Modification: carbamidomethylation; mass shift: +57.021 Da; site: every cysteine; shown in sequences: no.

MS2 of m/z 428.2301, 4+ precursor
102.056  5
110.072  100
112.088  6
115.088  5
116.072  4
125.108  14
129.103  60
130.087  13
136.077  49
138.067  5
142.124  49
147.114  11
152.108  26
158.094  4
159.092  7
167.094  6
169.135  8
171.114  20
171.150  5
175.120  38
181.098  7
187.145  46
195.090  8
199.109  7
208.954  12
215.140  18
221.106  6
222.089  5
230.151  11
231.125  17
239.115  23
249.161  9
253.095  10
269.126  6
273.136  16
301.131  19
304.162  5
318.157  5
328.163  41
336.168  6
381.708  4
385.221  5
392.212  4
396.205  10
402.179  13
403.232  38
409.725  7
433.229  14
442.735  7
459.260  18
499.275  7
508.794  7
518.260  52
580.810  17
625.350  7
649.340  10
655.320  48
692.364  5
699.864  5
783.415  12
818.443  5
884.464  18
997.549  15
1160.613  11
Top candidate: LTPTHYLTKHDVER
Probability: 99%
Also possible: none
Elemental formula: C76H120N22O23; Precursor error: +0.9 ppm; Bonds covered: 12 of 13; From protein: Dolichyl-diphosphooligosaccharide--protein glycosyltransferase subunit 2 (RPN2, P04844); Species: Homo sapiens; Measured neutral mass: 1708.891 Da; Order not fixed by the main ion series: L1-T2
Identified fragments: 110.07 [Imm-H] | 518.26 [y_4] | 136.08 [Imm-Y] | 655.32 [y_5] | 187.15 [a_2] | 328.16 [y_5++] | 175.12 [y_1] | 403.23 [y_3] | 239.12 [int(TH)] | 171.11 [int(TP-CO)] | 301.13 [int(HY)] | 215.14 [b_2] | 884.46 [y_7] | 580.81 [y_9++] | 273.14 [int(HY-CO)] | 997.55 [y_8] | 433.23 [y_10+++] | 402.18 [int(THY)] | 783.42 [y_6] | 1160.61 [y_9] | 230.15 [int(TK)] | 649.34 [y_10++] | 253.10 [int(HD)] | 442.74 [y_7++] | 499.28 [y_8++] | 199.11 [int(TP)] | 181.10 [int(TP-H2O)] | 112.09 [Imm-R-NH3] | 336.17 [int(PTH)] | 221.11 [int(TH-H2O)] | 699.86 [y_11++] | 304.16 [y_2] | 102.06 [Imm-E] | 318.16 [int(PTH-H2O)] | 385.22 [y_3-H2O] | 392.21 [y_6++] | 158.09 [y_1-NH3]

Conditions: This sample is of Homo sapiens origin. Sample details: material: peripheral blood mononuclear cells; treatment: untreated control; extract: nuclear proteins; method: Q Exactive LC-MS/MS. The method of fragmentation was HCD.